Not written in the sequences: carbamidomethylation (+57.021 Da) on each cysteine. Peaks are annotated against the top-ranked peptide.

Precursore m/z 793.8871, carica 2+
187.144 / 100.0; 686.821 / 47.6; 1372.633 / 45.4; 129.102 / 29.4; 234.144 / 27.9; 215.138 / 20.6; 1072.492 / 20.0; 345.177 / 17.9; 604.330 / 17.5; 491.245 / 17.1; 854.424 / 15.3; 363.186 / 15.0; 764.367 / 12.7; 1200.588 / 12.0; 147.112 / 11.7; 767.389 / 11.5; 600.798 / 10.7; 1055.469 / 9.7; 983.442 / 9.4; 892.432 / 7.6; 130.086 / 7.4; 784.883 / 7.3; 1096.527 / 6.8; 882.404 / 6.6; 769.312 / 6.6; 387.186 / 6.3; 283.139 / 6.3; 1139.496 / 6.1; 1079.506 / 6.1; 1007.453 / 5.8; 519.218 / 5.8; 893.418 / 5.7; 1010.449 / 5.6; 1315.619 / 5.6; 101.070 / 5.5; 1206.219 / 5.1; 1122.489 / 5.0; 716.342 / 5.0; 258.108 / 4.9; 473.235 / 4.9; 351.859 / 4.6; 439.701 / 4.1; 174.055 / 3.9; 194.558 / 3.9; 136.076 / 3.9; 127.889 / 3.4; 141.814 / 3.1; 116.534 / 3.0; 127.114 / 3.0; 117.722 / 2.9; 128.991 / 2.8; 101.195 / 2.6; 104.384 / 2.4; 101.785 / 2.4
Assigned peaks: y1 = 147.112, y2 = 234.144, y3 = 363.186, y4 = 491.245, y5 = 604.330, y6 = 767.389, y7 = 854.424, y8 = 1072.492, y9 = 1200.588, y9++ = 600.798, y10 = 1315.619, y11 = 1372.633, y11++ = 686.821, b2 = 215.138, b4 = 387.186, b8 = 983.442, b9 = 1096.527, y1-H2O = 129.102, y1-NH3 = 130.086, y3-H2O = 345.177, y4-H2O = 473.235, y8-NH3 = 1055.469, b9-NH3 = 1079.506, a2 = 187.144, precursor-H2O++ = 784.883, internal-QE = 258.108, internal-GDKW(diox) = 519.218, imm Q = 101.070, imm Y = 136.076
Peptide: TIGDKW(diox)SYLQESK
Chance of being right: 0.90
Mods: dioxidation on W6
Matched intensity: 81%
Measured neutral mass: 1585.760 Da
Order not shown by the fragments: T1-I2

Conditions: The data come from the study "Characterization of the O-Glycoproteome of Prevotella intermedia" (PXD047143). organism=Prevotella intermedia ATCC 25611 = DSM 20706. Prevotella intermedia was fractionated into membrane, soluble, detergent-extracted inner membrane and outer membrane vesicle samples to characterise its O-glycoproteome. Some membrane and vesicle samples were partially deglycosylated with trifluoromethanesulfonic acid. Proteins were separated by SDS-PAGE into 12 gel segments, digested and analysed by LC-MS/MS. Conditions of this sample: strain: ATCC 25611. Digestion protease: trypsin. Acquisition was done on Orbitrap Fusion Lumos.